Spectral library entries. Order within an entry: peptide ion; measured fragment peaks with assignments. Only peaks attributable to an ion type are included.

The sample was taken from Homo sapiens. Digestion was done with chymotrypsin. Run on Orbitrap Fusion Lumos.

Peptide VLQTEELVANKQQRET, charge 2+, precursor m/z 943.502
101.071 23 Imm-Q
185.165 21 a2
212.101 7 internal QT-H2O
213.159 22 b2
230.113 9 internal QT
231.096 5 y2-H2O
242.149 12 internal LQ
341.217 22 b3
360.139 7 internal TEE
405.207 10 y3
424.254 5 b4-H2O
425.240 6 b4-NH3
442.264 6 b4
473.222 10 internal TEEL
488.197 5 internal QTEE
533.268 18 y4
553.298 6 b5-H2O
571.306 6 b5
658.354 5 y11²⁺
661.326 22 y5
682.340 8 b6-H2O
683.328 8 b6-NH3
700.352 17 b6
773.394 19 y13²⁺
789.417 16 y6
795.426 6 b7-H2O
796.415 5 b7-NH3
813.433 17 b7
828.424 14 y14-H2O²⁺
828.910 24 y14-NH3²⁺
837.429 23 y14²⁺
883.971 11 b15²⁺
884.959 5 y15-H2O²⁺
885.450 6 y7-H2O
893.962 16 y15²⁺
903.462 35 y7
912.500 13 b8
934.501 18 precursor-H2O²⁺
934.986 28 precursor-NH3²⁺
957.470 9 y8-NH3
974.499 100 y8
1073.567 62 y9
1186.654 37 y10
1315.690 34 y11
1353.734 5 b12
1426.722 6 y12-H2O
1444.733 22 y12
1545.787 37 y13
1673.833 8 y14
Probability: 99%

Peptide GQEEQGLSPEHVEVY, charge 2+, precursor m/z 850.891
101.071 12 Imm-Q
110.071 14 Imm-H
136.075 10 Imm-Y
169.061 35 b2-NH3
182.081 26 y1
186.087 100 b2
201.122 9 internal LS
229.118 11 internal VE
231.096 7 internal EE-CO
240.097 10 internal QE-H2O
241.080 32 internal EE-H2O
258.107 18 internal QE
259.092 19 internal EE
281.150 26 y2
297.118 19 b3-H2O
298.102 22 b3-NH3
315.130 46 b3
364.160 14 internal PEH
369.138 16 internal QEE-H2O
387.149 18 internal QEE
426.162 24 b4-H2O
427.146 15 b4-NH3
444.170 21 b4
463.229 23 internal PEHV
465.244 9 internal HVEV
555.207 8 b5-NH3
592.270 36 internal PEHVE
646.318 17 y5
691.338 37 internal PEHVEV
724.327 11 b7-H2O
829.368 8 b8
872.415 39 y7
1129.547 38 y10
1240.575 19 y11-NH3
1291.578 7 b12
1420.630 16 b13
1498.669 7 y13-NH3
1515.695 8 y13
1516.693 10 y13 M+1
Probability: 99%